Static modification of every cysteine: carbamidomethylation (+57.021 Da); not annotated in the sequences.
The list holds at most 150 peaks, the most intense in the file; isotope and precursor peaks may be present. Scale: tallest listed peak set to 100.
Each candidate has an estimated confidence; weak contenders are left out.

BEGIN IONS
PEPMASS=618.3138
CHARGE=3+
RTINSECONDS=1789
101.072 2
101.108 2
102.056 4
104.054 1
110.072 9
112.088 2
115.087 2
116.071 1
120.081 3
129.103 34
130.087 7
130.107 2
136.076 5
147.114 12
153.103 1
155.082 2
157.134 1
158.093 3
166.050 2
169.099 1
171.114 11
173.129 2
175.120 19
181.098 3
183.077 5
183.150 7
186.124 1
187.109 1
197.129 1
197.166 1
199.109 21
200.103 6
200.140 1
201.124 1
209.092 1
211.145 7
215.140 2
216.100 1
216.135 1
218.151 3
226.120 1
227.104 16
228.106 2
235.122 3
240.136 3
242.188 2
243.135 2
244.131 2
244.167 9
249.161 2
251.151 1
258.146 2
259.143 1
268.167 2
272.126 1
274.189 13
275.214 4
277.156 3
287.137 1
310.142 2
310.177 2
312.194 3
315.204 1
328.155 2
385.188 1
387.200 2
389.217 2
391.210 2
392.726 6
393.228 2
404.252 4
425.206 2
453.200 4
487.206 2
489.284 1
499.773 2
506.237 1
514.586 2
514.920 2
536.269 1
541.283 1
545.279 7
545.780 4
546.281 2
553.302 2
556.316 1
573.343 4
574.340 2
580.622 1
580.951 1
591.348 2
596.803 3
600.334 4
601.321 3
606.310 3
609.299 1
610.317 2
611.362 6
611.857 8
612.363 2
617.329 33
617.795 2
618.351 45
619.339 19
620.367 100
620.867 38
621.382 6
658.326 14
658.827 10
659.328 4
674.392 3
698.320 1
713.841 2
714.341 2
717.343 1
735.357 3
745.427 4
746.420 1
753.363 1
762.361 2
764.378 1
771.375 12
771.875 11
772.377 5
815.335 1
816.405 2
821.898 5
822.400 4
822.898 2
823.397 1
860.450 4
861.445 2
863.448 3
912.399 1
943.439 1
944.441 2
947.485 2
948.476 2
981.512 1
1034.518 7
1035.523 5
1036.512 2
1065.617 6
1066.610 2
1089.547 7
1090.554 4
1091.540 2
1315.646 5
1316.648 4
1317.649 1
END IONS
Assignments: [(147.114, "y1 +K"), (404.252, "y3 +EK"), (606.310, "y5 +SD"), (735.357, "y6 +E"), (863.448, "y7 +K"), (1089.547, "y9 +PE"), (545.279, "y9++"), (1315.646, "y11 +PE"), (658.326, "y11++"), (771.375, "y13++ +PE"), (514.586, "y13+++"), (821.898, "y14++ +T"), (580.622, "y15+++ +P"), (211.145, "b2 +LP"), (312.194, "b3 +T"), (129.103, "y1-H2O"), (130.087, "y1-NH3"), (717.343, "y6-H2O"), (536.269, "y9-H2O++"), (713.841, "y12-H2O++"), (714.341, "y12-NH3++"), (762.361, "y13-H2O++"), (183.150, "a2"), (101.108, "immonium K"), (102.056, "immonium E"), (130.107, "y1-H2O M+1"), (514.920, "y13+++ M+1"), (545.780, "y9++ M+1"), (546.281, "y9++ M+2"), (658.827, "y11++ M+1"), (659.328, "y11++ M+2"), (771.875, "y13++ M+1"), (772.377, "y13++ M+2"), (822.400, "y14++ M+1"), (822.898, "y14++ M+2"), (823.397, "y14++ M+3"), (1090.554, "y9 M+1"), (1316.648, "y11 M+1"), (1317.649, "y11 M+2")]
Call: LPTPEPEPEKESDEKK 0.99
Mods: none; Precursor mass error: +5.1 ppm; Intensity explained: 27%; Bonds covered: 10 of 15; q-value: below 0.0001; Observed mass: 1851.920 Da

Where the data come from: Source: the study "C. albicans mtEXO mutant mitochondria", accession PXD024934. Sample from Candida albicans. Experimental condition: material: isolated mitochondria; extract: FASP trypsin digest. Cleaved with trypsin. The instrument in this experiment was LTQ Orbitrap Elite; ions were fragmented by HCD.